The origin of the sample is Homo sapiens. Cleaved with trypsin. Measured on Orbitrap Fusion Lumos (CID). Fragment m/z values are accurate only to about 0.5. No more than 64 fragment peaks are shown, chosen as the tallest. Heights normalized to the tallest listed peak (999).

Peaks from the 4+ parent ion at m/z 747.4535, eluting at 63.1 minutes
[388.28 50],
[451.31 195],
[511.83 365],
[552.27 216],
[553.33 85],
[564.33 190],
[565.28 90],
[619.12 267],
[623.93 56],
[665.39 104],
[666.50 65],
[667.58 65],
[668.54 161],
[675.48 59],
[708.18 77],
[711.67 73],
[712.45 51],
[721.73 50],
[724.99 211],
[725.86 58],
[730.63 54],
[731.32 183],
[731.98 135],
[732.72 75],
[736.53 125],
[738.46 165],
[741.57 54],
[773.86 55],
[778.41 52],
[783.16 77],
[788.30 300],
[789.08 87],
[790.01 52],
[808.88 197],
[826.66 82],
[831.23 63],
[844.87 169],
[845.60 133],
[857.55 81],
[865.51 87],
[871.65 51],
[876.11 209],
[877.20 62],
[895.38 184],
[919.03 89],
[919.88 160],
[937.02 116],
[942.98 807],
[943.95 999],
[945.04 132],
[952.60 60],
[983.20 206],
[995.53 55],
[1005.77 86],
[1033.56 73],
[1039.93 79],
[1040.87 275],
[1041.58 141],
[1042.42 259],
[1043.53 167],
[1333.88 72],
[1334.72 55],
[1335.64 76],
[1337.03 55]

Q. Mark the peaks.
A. y1 (451.31); b4^2+ (511.83); y2 (564.33); y2 M+1 (565.28); b6^2+ (619.12); b7^2+ (668.54); y4 (736.53); y9^2+ (783.16); y10^2+ (826.66); y16^3+ (857.55); y5 (865.51); y11^2+ (876.11); y13^2+ (983.20); y14^2+ (1040.87); b7 (1335.64)

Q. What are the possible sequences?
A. (tmtpro)-LK(tmtpro)GDVDVSGPK(tmtpro)LEGDIK(tmtpro)
ID confidence: 0.95